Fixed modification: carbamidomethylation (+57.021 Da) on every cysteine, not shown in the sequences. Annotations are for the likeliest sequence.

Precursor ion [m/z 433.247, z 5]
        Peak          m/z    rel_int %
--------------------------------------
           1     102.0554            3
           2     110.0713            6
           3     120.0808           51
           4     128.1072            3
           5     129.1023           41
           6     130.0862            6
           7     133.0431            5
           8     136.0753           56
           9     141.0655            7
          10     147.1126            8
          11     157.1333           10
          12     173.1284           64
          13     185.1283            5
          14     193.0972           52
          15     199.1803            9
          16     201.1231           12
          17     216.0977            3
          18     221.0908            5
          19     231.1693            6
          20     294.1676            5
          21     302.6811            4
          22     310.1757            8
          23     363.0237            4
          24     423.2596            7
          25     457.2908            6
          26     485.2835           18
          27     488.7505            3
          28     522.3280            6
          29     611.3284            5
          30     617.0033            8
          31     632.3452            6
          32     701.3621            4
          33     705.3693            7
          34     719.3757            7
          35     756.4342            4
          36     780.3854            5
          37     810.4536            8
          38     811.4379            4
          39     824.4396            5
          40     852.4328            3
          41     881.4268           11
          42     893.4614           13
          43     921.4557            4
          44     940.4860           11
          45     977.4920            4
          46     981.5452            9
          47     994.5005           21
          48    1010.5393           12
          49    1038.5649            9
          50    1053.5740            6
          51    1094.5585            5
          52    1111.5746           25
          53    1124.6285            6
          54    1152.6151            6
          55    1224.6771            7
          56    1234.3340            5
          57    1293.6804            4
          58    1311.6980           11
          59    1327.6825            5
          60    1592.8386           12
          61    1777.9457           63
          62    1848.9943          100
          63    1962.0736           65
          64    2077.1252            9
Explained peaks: y1 +K (147.1126); y2 +Y (310.1757); y3 +L (423.2596); y4 +V (522.3280); y6 +CK (810.4536); y8 +EV (1038.5649); y13 (1592.8386); y15 +GK (1777.9457); y16 +A (1848.9943); y16^3 (617.0033); y17 +L (1962.0736); y17^2 (981.5452); b2 +SL (201.1231); y1-18 (129.1023); y1-17 (130.0862); a2 (173.1284); int. LA-28 (157.1333); int. LA (185.1283); imm. E (102.0554); imm. C(cam) (133.0431); imm. Y (136.0753)
Call: SLLAGKVRPSDEVCKVLYK [99%]
Modifications: only the fixed ones
Formula: C96H164N26O28S
Share of listed intensity explained: 56%
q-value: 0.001

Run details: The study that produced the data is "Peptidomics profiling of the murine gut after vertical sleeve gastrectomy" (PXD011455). Species: Mus musculus. Tissue homogenised in 6M guanidine HCl, proteins precipitated with 80% acetonitrile, HLB micro-elution SPE, reduction and alkylation; nano and normal flow LC-MS/MS on Ultimate 3000 with Q Exactive Plus, data-dependent acquisition, intact peptide search. The sample: extract: 80% acetonitrile supernatant, HLB solid phase extraction, reduced and alkylated peptides. Undigested sample; no protease applied.